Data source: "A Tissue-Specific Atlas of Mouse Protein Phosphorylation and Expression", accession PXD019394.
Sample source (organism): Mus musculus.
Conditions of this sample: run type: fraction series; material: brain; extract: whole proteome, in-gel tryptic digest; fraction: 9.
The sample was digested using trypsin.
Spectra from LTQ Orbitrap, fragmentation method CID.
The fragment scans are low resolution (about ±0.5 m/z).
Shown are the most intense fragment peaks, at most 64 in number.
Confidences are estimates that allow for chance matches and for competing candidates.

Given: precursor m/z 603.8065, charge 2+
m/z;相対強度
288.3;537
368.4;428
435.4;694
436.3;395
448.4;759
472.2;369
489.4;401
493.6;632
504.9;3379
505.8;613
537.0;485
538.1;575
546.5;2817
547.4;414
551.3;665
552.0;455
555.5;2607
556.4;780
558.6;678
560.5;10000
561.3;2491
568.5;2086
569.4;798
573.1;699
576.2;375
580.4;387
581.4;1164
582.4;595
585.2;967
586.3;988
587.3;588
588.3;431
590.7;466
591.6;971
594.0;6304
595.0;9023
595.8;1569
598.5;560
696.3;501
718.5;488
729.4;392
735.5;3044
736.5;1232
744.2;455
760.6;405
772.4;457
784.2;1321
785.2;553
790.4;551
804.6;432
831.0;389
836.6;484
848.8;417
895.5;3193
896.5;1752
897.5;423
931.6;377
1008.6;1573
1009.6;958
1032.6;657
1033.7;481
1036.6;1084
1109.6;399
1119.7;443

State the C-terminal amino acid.
Arginine, written R.

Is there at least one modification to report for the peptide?
Yes, the following: carbamidomethylation on C4.

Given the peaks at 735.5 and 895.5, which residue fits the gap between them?
The spacing comes out at 160.0. That corresponds to cysteine (C) with carbamidomethylation, residue mass 160.0.

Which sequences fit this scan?
PTIC(+57.02)HYFIR
Reliability: 99%

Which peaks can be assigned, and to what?
mz,ion
288.3,y_2
435.4,y_3
472.2,b_4
504.9,y_7++
546.5,y_8-H2O++
555.5,y_8++
581.4,y_4-NH3 or a_5
595.0,parent-H2O++
598.5,y_4
735.5,y_5
736.5,y_5 13C
772.4,b_6
895.5,y_6
896.5,y_6 13C
1008.6,y_7
1009.6,y_7 13C
1032.6,b_8
1033.7,b_8 13C
1109.6,y_8

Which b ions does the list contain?
b4, b6 and b8.

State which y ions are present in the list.
y2, y3, y4, y5, y6, y7 and y8.